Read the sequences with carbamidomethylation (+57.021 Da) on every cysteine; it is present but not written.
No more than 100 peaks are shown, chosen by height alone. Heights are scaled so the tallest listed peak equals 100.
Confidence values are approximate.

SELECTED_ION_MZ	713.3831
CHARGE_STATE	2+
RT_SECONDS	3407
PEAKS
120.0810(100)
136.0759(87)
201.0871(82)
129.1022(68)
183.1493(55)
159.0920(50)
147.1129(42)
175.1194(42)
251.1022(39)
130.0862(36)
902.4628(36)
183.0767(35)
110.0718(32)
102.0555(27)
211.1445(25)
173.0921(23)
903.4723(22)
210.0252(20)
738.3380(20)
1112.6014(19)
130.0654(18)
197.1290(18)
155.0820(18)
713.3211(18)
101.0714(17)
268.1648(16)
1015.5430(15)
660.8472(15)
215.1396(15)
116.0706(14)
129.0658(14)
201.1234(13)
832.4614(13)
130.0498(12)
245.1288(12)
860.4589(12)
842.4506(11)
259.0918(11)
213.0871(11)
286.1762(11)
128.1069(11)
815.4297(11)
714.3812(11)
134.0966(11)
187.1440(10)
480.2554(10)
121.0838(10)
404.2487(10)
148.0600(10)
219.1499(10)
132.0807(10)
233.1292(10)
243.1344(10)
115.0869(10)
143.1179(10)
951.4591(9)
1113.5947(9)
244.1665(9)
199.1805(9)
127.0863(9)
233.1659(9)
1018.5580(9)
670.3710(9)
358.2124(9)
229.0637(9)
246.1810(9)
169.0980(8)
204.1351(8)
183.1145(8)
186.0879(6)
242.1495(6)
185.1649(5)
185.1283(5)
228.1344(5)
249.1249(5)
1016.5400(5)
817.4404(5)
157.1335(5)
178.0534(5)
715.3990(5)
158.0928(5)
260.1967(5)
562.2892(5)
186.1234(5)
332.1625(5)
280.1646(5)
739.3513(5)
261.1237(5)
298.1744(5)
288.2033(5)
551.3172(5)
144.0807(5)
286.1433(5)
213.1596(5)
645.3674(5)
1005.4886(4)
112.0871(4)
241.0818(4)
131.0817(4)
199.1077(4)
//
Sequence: (ac)-TGLPLSTYFSAVK
Estimated confidence: confident, 99%
Next best: none
Modified residues: acetylation on the N-terminus
Formula: C67H104N14O20
Cleavages seen: 9 of 12
Precursor neutral mass: 1424.752 Da
Residues whose order the peaks leave open: T1-G2, T7-Y8, S10-A11
Fragment assignments:
116.0706  a1
120.0810  Imm-F
121.0838  Imm-F 13C
129.1022  y1-H2O
130.0862  y1-NH3
136.0759  Imm-Y
147.1129  y1
173.0921  a2
183.0767  b2-H2O
201.0871  b2
246.1810  y2
268.1648  int(GLP)
280.1646  int(PLS-H2O)
286.1762  a3
298.1744  int(PLS)
404.2487  y4
551.3172  y5
562.2892  int(PLSTY)
815.4297  y7
902.4628  y8
903.4723  y8 13C
1015.5430  y9
1016.5400  y9 13C
1112.6014  y10

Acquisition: Organism of origin: Homo sapiens. The sample: material: ejaculated spermatozoa. Digest: trypsin. Fragmented by HCD.